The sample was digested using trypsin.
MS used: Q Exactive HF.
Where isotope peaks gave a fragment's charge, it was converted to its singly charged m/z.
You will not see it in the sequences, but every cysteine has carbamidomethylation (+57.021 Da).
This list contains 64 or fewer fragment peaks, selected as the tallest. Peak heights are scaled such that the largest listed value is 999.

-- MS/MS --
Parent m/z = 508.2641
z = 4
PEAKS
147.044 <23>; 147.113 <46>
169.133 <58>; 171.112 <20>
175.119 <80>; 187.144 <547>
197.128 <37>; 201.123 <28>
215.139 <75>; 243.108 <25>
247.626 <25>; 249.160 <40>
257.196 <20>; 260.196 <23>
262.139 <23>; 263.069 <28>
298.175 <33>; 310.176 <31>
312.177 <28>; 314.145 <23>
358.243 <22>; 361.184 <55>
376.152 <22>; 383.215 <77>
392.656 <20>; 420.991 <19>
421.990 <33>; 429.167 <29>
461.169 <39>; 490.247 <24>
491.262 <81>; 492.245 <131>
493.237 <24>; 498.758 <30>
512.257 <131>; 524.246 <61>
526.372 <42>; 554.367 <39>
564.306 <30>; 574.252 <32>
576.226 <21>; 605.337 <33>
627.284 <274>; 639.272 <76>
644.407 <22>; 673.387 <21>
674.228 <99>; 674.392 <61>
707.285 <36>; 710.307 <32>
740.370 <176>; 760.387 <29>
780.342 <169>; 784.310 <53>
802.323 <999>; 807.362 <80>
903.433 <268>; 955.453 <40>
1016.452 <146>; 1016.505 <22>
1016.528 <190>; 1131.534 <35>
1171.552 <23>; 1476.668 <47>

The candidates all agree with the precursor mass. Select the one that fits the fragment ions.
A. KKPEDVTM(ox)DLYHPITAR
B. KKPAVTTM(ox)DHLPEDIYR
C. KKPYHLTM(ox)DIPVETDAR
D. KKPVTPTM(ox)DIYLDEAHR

Answer: D

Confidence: 99%
Ion assignments: 627.284 y(5); 903.433 y(7); 740.370 y(6); 512.257 y(4); 175.119 y(1); 383.215 y(3); 1476.668 y(12); 526.372 a(5); 554.367 b(5); 461.169 internal PTM(ox)D; 1131.534 y(9); 298.175 internal PVT; 574.252 internal PTM(ox)DI; 564.306 b(10)(2+); 498.758 b(9)-18(2+); 312.177 y(2); 247.626 y(4)-18(2+); 314.145 y(5)(2+); 376.152 internal M(ox)DI; 1016.505 y(8); 257.196 b(2)